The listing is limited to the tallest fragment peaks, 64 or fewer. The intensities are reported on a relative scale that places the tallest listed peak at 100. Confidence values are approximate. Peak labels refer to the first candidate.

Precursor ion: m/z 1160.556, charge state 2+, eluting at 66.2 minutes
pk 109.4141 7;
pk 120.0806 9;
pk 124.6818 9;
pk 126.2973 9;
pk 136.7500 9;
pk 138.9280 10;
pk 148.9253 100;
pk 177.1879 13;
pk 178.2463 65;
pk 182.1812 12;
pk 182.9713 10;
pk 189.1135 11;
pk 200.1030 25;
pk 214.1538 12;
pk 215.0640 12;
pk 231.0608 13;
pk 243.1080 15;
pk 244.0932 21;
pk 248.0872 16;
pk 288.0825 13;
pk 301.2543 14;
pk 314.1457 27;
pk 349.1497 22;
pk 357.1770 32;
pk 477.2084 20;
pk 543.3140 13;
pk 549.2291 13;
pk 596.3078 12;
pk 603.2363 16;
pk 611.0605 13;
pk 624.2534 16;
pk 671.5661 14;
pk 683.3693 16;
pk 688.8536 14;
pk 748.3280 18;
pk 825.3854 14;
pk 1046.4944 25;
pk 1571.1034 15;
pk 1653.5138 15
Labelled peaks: 200.1030 is b2, 231.0608 is y2-NH3, 243.1080 is int AGN, 248.0872 is y2, 288.0825 is y3-NH3, 314.1457 is b3, 349.1497 is int NYA, 357.1770 is int LDQ, 477.2084 is b4, 748.3280 is b7, 1046.4944 is b10
Best match: AQNYAEAANLLQSTLDQLAGND
Reliability: 90%
Lower-ranked matches: none close
Modifications: none
Formula: C97H154N28O38
Explained intensity: 32%
Bond coverage: 6 of 21
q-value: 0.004
Cleavage: one end was not made by the enzyme
Residues the ladder does not order: A1-Q2, A5-A7, A8-L10, L11-G20, N21-D22

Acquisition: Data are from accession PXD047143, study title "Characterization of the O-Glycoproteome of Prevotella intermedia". Origin (species): Prevotella intermedia ATCC 25611 = DSM 20706. Sample conditions: strain: ATCC 25611. Digestion enzyme: trypsin. Source instrument: Orbitrap Fusion Lumos.